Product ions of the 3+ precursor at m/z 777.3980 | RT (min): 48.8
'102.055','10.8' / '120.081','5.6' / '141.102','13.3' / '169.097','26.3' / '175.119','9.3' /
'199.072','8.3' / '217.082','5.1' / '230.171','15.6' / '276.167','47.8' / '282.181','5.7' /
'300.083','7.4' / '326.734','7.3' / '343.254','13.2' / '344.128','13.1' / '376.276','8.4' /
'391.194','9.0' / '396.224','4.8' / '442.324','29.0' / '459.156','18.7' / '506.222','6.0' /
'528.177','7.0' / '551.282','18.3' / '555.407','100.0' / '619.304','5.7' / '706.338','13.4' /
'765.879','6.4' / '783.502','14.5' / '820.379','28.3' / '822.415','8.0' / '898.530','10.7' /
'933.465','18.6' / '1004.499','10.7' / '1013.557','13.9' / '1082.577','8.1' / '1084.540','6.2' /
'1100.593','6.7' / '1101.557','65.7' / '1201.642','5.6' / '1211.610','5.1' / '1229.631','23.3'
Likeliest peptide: (tmt)-LVLPMDDSEPALNSLDDTR
Confidence: 0.99
Could also be: none in contention
PTMs: a TMT 6/10/11-plex tag on the N-terminus
Elemental formula: C96[13C]4H165N24[15N]O36S
Intensity explained: 91%
Protein's organism: Rattus norvegicus
Order taken from the database: P4-M5
Labelled peaks:
| m/z | ion |
|---|---|
| 102.055 | E immonium |
| 141.102 | PA-CO internal |
| 169.097 | PA internal |
| 175.119 | y1 |
| 199.072 | SE-H2O internal |
| 217.082 | SE internal |
| 230.171 | whole tag |
| 276.167 | y2 |
| 282.181 | PAL internal |
| 343.254 | b1 |
| 344.128 | PMD internal |
| 391.194 | y3 |
| 396.224 | PALN internal |
| 442.324 | b2 |
| 459.156 | PMDD internal |
| 506.222 | y4 |
| 551.282 | y10^2 |
| 555.407 | b3 |
| 619.304 | y5 |
| 706.338 | y6 |
| 783.502 | b5 |
| 820.379 | y7 |
| 898.530 | b6 |
| 933.465 | y8 |
| 1004.499 | y9 |
| 1013.557 | b7 |
| 1082.577 | b8-H2O |
| 1100.593 | b8 |
| 1101.557 | y10 |
| 1201.642 | a9 |
| 1211.610 | b9-H2O |
| 1229.631 | b9 |

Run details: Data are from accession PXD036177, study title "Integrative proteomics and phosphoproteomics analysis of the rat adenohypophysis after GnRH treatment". The sample is from Rattus norvegicus. Recorded for this sample: material: adenohypophysis; multiplexed conditions: negative control and GnRH (gonadorelin) treated. Protease: trypsin. How were the spectra acquired? On Q Exactive HF, using HCD.